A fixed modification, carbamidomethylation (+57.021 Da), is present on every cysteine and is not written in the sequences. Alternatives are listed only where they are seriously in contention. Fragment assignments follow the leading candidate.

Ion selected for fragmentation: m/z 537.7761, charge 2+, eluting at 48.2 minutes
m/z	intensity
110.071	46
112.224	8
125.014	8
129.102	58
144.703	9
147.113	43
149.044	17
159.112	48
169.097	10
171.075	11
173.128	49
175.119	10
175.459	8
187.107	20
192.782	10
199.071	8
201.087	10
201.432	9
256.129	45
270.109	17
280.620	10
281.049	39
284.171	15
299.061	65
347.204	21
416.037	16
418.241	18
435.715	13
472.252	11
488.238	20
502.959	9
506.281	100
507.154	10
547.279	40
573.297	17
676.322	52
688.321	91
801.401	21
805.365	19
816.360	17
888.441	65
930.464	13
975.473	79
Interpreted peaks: 147.113 (y1), 284.171 (y2), 472.252 (y4), 573.297 (y5), 688.321 (y6), 801.401 (y7), 888.441 (y8), 975.473 (y9), 488.238 (y9 2+), 187.107 (b2), 129.102 (y1-H2O), 435.715 (y8-H2O 2+), 169.097 (b2-H2O), 256.129 (b3-H2O), 159.112 (a2), 110.071 (immonium H)
Suggested sequence: VSSLDTSTHK [99%]
Modifications: none
Molecular formula: C44H75N13O18
Monoisotopic mass: 1073.5353 Da
Intensity explained: 50%
Bond coverage: 8 of 9
Protein: ATP-dependent RNA helicase DDX50 (DDX50, Q9BQ39)
Residues: 111-120
Measured neutral mass: 1073.538 Da
Residues whose order the peaks leave open: S7-T8

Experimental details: Origin (species): Homo sapiens. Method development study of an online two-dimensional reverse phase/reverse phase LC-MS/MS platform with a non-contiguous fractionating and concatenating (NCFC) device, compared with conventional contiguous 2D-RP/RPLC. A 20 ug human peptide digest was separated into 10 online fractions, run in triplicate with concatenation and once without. Experimental condition: fraction: 06. The sample was digested using trypsin. Fragmentation = HCD.